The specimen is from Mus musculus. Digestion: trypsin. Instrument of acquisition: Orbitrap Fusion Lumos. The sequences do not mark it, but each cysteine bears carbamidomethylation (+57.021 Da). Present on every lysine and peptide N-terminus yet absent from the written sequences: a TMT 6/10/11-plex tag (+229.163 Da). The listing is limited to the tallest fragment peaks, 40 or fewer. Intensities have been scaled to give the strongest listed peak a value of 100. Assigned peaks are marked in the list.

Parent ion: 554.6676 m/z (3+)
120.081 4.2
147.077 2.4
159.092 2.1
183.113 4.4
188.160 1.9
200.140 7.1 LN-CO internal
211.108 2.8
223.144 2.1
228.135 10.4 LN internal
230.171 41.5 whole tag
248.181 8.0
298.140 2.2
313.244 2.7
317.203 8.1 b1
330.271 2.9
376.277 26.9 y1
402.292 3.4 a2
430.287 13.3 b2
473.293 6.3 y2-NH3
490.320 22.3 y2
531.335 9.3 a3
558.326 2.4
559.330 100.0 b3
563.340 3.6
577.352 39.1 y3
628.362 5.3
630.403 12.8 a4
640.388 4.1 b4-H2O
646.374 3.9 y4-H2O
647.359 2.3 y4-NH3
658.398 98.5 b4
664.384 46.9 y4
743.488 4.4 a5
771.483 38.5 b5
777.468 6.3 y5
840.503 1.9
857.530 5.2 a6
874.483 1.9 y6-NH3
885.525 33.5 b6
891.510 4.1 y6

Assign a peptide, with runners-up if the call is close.
SLEVLNLSSNK
Est. probability: 99%

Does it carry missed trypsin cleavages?
No.